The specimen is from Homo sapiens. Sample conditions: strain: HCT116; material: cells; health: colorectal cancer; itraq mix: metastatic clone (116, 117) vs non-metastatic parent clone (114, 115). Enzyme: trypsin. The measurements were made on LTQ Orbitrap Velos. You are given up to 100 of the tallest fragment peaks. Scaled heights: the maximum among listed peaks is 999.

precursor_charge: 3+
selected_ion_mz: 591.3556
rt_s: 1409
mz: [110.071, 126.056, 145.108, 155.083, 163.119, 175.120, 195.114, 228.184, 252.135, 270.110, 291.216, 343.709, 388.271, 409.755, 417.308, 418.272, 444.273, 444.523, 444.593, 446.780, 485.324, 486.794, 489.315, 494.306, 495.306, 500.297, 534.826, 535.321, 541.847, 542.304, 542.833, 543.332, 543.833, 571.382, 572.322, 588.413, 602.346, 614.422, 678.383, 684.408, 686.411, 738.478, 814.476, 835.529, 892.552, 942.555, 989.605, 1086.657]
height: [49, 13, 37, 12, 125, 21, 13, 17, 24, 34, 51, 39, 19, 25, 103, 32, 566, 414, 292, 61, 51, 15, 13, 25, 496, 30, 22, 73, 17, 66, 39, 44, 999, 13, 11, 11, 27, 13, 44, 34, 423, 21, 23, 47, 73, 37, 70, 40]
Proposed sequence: (+144.10)-K(+144.10)PGDPPGPPRPPK(+144.10) (prob. 0.99)
Modified residues: an iTRAQ 4-plex tag on the N-terminus, an iTRAQ 4-plex tag on K1 and an iTRAQ 4-plex tag on K13
Chemical formula: C73[13C]9H134N21[15N]3O19
Error: -1.1 ppm
Matched intensity: 60%
Backbone bonds with an ion: 10 of 12
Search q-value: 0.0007
Residues whose order the peaks leave open: P2-G3, P9-R10
Peaks accounted for: 145.108 intact tag, 155.083 internal PG, 195.114 internal PP, 252.135 internal PPG, 270.110 internal PGD, 291.216 y1+, 343.709 b4++, 388.271 y2+, 409.755 y6-NH3++, 417.308 b1+, 418.272 y6++, 446.780 y7++, 485.324 y3+, 486.794 y8-NH3++, 495.306 y8++, 535.321 y9-NH3++, 543.833 y9++, 571.382 b3+, 602.346 internal PPGPPR, 678.383 y12++, 686.411 b4+, 738.478 y5+, 835.529 y6+, 892.552 y7+, 989.605 y8+, 1086.657 y9+